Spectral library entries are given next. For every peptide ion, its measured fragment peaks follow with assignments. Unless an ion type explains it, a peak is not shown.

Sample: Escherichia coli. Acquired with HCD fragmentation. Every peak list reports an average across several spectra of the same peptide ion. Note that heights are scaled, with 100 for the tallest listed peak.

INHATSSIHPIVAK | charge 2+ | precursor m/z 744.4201
[
mz 110.07 abund 100 immonium H
mz 129.10 abund 24 y1-H2O
mz 147.11 abund 26 y1
mz 218.15 abund 33 y2
mz 310.21 abund 13 PIV internal
mz 317.22 abund 40 y3
mz 347.18 abund 20 b3-H2O
mz 348.17 abund 11 b3-NH3
mz 365.19 abund 93 b3
mz 436.23 abund 34 b4
mz 461.29 abund 25 IHPI internal
mz 527.35 abund 94 y5
mz 664.41 abund 24 y6
mz 806.41 abund 11 b8-H2O
mz 951.56 abund 23 y9
mz 961.48 abund 27 b9
mz 1052.61 abund 66 y10
mz 1123.65 abund 44 y11
]
Match probability: 99%